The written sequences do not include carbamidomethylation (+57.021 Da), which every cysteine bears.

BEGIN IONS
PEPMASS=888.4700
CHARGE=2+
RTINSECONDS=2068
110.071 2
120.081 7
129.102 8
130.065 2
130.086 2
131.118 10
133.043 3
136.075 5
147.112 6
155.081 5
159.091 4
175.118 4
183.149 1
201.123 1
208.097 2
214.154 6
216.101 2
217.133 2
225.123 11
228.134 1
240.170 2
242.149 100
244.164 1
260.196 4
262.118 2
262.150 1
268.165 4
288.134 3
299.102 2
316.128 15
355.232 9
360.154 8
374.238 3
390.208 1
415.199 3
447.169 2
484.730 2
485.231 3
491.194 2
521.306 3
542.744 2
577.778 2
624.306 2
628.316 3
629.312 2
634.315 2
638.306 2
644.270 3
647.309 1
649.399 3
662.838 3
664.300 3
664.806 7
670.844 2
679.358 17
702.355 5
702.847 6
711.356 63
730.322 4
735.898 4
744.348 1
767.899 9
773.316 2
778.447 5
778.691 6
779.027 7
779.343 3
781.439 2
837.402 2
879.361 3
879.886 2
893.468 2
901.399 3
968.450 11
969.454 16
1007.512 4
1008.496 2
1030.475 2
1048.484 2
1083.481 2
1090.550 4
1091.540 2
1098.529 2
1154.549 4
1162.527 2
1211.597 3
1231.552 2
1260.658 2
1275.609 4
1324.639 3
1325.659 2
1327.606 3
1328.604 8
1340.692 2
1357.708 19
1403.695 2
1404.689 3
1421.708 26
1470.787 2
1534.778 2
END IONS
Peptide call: IQIPGIM(ox)NDEKFNLK
Match probability: 0.99
PTMs: oxidation on M7; Chemical formula: C79H130N20O24S; Monoisotopic mass: 1774.9288 Da; Error: -1.9 ppm; Intensity explained: 65%; Species: Homo sapiens; Observed mass: 1774.925 Da; Stretches of unproven order: I1-Q2
Peak labels: 147.112 is y1 | 260.196 is y2 | 374.238 is y3 | 521.306 is y4 | 649.399 is y5 | 778.447 is y6 | 893.468 is y7 | 1007.512 is y8 | 1154.549 is y9 | 577.778 is y9++ | 634.315 is y10++ | 1324.639 is y11 | 662.838 is y11++ | 1421.708 is y12 | 711.356 is y12++ | 1534.778 is y13 | 767.899 is y13++ | 242.149 is b2 | 355.232 is b3 | 628.316 is b11++ | 129.102 is y1-H2O | 130.086 is y1-NH3 | 1090.550 is y9-CH4SO | 1260.658 is y11-CH4SO | 1357.708 is y12-CH4SO | 1403.695 is y12-H2O | 1404.689 is y12-NH3 | 679.358 is y12-CH4SO++ | 702.355 is y12-H2O++ | 702.847 is y12-NH3++ | 1470.787 is y13-CH4SO | 735.898 is y13-CH4SO++ | 225.123 is b2-NH3 | 214.154 is a2 | 155.081 is int PG | 228.134 is int NL | 262.118 is int FN | 268.165 is int IPG | 415.199 is int PGIM(ox) | 644.270 is int PGIM(ox)ND | 120.081 is imm. F

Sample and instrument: The sample material stems from Homo sapiens. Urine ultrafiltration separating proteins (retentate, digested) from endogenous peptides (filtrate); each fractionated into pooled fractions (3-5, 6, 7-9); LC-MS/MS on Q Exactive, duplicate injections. Note that fragmentation was by HCD.